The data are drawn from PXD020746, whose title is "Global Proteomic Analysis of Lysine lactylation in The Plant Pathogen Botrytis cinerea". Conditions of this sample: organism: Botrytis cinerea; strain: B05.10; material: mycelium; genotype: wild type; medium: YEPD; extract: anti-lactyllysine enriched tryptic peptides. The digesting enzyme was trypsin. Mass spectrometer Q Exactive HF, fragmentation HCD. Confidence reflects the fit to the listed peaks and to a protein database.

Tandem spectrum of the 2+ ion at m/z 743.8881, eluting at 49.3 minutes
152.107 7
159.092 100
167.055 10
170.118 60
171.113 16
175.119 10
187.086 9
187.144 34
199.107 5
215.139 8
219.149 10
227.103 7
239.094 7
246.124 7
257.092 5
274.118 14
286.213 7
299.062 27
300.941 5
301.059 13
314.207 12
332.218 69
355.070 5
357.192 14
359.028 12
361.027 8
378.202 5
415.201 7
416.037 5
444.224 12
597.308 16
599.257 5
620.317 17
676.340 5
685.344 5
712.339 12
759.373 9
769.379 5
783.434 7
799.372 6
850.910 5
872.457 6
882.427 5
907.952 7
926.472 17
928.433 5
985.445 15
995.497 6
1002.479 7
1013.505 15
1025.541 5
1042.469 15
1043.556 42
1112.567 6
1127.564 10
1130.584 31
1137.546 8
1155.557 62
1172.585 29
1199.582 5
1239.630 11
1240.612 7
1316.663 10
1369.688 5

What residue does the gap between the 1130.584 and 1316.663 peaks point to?
They sit 186.079 apart, and that matches tryptophan (W) (residue mass 186.079).

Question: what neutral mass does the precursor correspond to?
By the relation M = (m/z − 1.00728) × 2, M is 1485.762 Da.

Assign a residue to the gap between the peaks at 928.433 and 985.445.
The distance between the peaks is 57.012, which fits the residue mass of glycine (G), 57.021.

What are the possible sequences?
GIWSPYHSGGIK[hydroxyisobutyryl]V
Certainty: 0.90
Competing matches: none in contention

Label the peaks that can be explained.
159.09: W immonium
171.11: b2
246.12: int(WS-28)
274.12: int(WS)
314.21: y2-18
332.22: y2
357.19: b3
444.22: b4
599.26: int(PYHSGG)
676.34: b12-18^2
685.34: b12^2
783.43: y7
928.43: b8
985.45: b9
1025.54: y9-18
1042.47: b10
1043.56: y9
1112.57: y10-18
1127.56: a11
1130.58: y10
1137.55: b11-18
1155.56: b11
1316.66: y11
1369.69: b12

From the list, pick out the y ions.
y2, y7, y9, y10 and y11.

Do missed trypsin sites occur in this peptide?
No site was missed.

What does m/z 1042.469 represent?
The peak at m/z 1042.469 belongs to b10, i.e. the first 10 residues (GIWSPYHSGG), charge 1+.